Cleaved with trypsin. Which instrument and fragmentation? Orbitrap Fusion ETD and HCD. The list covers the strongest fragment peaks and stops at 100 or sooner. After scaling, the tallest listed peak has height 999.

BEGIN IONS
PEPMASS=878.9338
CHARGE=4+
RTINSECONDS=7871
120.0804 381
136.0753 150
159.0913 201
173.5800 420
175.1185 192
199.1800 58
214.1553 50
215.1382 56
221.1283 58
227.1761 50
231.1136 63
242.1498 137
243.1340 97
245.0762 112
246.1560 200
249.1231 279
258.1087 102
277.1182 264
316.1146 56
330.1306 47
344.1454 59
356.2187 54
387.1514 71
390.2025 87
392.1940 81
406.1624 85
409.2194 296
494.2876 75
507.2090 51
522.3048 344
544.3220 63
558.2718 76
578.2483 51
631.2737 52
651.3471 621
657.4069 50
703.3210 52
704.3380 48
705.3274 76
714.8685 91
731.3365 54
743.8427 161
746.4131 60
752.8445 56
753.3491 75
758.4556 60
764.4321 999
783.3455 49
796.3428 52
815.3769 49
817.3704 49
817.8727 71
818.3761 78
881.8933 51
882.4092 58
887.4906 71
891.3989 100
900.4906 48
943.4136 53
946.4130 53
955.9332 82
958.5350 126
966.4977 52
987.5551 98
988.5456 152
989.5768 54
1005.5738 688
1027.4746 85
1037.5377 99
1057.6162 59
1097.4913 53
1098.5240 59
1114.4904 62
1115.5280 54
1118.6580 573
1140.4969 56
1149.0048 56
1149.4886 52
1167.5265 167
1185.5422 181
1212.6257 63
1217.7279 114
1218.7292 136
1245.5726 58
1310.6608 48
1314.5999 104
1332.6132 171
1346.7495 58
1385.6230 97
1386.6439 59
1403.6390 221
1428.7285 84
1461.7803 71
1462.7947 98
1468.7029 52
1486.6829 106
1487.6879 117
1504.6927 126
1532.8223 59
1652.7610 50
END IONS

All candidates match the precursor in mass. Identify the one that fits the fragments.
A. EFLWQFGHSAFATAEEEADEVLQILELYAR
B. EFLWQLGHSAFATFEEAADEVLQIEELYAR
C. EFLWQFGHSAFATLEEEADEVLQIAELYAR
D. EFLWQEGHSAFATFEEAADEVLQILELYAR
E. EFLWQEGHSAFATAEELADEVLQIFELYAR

D, sequence EFLWQEGHSAFATFEEAADEVLQILELYAR. Tally of matched b and y ions: 15 for A, 10 for B, 8 for C, 22 for D and 15 for E.

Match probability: 0.99
Annotation: {"imm. F": 120.0804, "imm. Y": 136.0753, "imm. W": 159.0913, "y1": 175.1185, "internal IL-CO": 199.1800, "internal LQ-CO": 214.1553, "internal LE-CO": 215.1382, "internal IL": 227.1761, "internal LQ": 242.1498, "internal LE": 243.1340, "internal DE": 245.0762, "y2": 246.1560, "a2": 249.1231, "internal QE": 258.1087, "b2": 277.1182, "internal ADE": 316.1146, "internal EEA": 330.1306, "internal DEV": 344.1454, "internal ILE": 356.2187, "internal EAAD": 387.1514, "b3": 390.2025, "y3-NH3": 392.1940, "internal FEE": 406.1624, "y3": 409.2194, "y8-H2O²⁺": 494.2876, "internal TFEE": 507.2090, "y4": 522.3048, "b4-H2O": 558.2718, "y5": 651.3471, "b5": 704.3380, "b13-H2O²⁺": 743.8427, "y6-H2O": 746.4131, "b13²⁺": 752.8445, "b13²⁺ iso1": 753.3491, "y6": 764.4321, "b6-H2O": 815.3769, "b14-H2O²⁺": 817.3704, "b14-NH3²⁺": 817.8727, "b14-NH3²⁺ iso1": 818.3761, "b15-H2O²⁺": 881.8933, "b16-H2O²⁺": 946.4130, "y8-H2O": 987.5551, "y8-NH3": 988.5456, "y8": 1005.5738, "b8": 1027.4746, "b9": 1114.4904, "y9": 1118.6580, "b10-H2O": 1167.5265, "b10": 1185.5422, "y10": 1217.7279, "y10 iso1": 1218.7292, "b22-H2O²⁺": 1245.5726, "b11-H2O": 1314.5999, "b11": 1332.6132, "y11": 1346.7495, "b12-H2O": 1385.6230, "b12": 1403.6390, "y12": 1461.7803, "y12 iso1": 1462.7947, "b13-H2O": 1486.6829, "b13-H2O iso1": 1487.6879, "b13": 1504.6927, "y13": 1532.8223}